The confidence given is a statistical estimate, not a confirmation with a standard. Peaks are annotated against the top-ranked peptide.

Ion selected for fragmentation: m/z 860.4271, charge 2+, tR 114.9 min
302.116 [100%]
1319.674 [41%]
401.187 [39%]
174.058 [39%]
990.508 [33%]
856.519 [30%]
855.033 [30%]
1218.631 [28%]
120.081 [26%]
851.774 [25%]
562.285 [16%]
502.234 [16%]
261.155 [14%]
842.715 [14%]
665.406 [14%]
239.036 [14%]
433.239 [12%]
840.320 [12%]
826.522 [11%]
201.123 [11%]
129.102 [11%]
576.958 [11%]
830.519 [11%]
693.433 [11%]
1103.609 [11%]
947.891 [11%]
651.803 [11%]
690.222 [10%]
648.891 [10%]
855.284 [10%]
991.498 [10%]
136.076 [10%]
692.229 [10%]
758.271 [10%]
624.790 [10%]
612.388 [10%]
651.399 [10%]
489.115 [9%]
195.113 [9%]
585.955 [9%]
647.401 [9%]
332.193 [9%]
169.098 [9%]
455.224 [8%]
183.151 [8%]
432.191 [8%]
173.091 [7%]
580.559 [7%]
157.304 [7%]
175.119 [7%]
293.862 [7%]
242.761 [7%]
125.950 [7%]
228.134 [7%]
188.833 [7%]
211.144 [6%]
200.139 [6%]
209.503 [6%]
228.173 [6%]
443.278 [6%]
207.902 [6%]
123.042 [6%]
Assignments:
y2: 261.16
y3: 332.19
y4: 433.24
y5: 562.29
y9: 990.51
y10: 1103.61
y11: 1218.63
y12: 1319.67
b1: 174.06
b2: 302.12
b3: 401.19
b4: 502.23
y1-H2O: 129.10
int(TA): 173.09
int(QV-CO): 200.14
int(VT): 201.12
int(QV): 228.13
Candidates:
  [Acetyl]-MQVTDLESLVETANK | very high, 99%
Modified residues: acetylation on the N-terminus
Mass error: -0.0 ppm
Intensity explained: 45%
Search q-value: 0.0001
From protein: Uncharacterized protein (GL50803_0028614, A0A644F4F1)
Taxon: Giardia intestinalis
Measured neutral mass: 1718.840 Da
Order taken from the database: E7-V10, N14-K15

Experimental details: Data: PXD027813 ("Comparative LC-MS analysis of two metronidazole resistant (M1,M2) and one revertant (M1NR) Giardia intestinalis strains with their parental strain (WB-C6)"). Biological source: Giardia lamblia ATCC 50803. Sample details: material: trophozoite cells; medium: TYI-S-33; strain: WB-C6; genotype: parental, metronidazole sensitive. Digestion enzyme: trypsin. MS instrument: Q Exactive Plus | fragmentation: HCD.